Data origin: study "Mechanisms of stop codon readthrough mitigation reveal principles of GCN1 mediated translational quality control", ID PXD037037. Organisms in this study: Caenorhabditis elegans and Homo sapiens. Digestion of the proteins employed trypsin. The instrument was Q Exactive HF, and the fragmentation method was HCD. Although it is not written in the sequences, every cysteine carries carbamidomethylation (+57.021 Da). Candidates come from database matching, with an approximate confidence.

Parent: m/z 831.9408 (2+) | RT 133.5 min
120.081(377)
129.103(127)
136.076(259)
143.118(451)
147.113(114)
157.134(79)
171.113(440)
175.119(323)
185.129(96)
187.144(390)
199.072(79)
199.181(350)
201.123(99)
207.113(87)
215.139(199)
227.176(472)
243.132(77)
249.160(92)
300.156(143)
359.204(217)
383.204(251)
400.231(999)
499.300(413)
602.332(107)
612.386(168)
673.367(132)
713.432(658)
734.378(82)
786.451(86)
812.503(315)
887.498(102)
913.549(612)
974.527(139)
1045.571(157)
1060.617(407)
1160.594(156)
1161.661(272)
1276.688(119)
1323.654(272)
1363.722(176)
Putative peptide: GLESDTFTVTIVPGAR (99%)
Modified residues: none
Chemical formula: C73H119N19O25
Precursor error: +2.8 ppm
Intensity explained: 69%
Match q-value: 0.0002
Protein: Peptidase M14 carboxypeptidase A domain-containing protein (cpd-1, P91359)
Position in protein: 428-443
Species: Caenorhabditis elegans
Neutral mass: 1661.867 Da
Stretches of unproven order: G1-L2, P13-A15
Matched peaks:
400.231: y4
713.432: y7
913.549: y9
143.118: a2
171.113: b2
499.300: y5
1060.617: y10
187.144: internal TI-28
120.081: imm F
175.119: y1
812.503: y8
1161.661: y11
383.204: y4-17
215.139: internal TI
1363.722: y13
612.386: y6
300.156: b3
673.367: y13-18^2+
1276.688: y12
201.123: internal TV